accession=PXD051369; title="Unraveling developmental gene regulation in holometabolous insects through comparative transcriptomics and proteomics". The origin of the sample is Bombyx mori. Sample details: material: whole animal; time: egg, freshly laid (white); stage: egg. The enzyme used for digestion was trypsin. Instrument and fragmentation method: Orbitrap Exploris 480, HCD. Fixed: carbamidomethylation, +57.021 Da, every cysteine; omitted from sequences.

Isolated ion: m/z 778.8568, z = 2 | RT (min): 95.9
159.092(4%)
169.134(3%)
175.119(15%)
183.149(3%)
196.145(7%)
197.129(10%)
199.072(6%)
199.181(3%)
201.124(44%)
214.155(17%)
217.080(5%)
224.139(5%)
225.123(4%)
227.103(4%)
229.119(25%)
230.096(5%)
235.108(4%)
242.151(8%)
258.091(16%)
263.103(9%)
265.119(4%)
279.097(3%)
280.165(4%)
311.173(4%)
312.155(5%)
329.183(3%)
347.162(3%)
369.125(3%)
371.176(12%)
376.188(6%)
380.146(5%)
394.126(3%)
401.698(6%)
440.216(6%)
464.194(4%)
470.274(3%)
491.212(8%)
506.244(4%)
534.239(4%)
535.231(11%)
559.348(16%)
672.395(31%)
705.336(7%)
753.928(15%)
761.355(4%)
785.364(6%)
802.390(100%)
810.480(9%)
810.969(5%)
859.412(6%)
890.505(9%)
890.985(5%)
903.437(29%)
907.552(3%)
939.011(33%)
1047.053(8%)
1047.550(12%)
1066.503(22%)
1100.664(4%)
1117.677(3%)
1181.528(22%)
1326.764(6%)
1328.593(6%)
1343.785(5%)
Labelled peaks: {"y7": 802.39, "a2": 201.12, "y8": 903.44, "b2": 229.12, "y9": 1066.50, "y10": 1181.53, "y1": 175.12, "y4": 535.23, "internal-FD": 263.10, "internal-GIA": 242.15, "b4": 491.21, "y6": 705.34, "y7-NH3": 785.36, "b3": 376.19, "y7++": 401.70, "y11": 1328.59, "internal-DYT": 380.15, "internal-YT": 265.12, "y3": 464.19, "internal-FD-CO": 235.11, "internal-DY": 279.10}
First choice: DLFDYTPGIACER
How sure: 0.99
Alternative assignments: nothing close
Modified residues: only the fixed ones
Formula: C68H101N17O23S
Precursor error: +0.9 ppm
Intensity explained: 52%
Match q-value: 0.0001
Order not fixed by the main ion series: D1-L2, G8-I9, C11-E12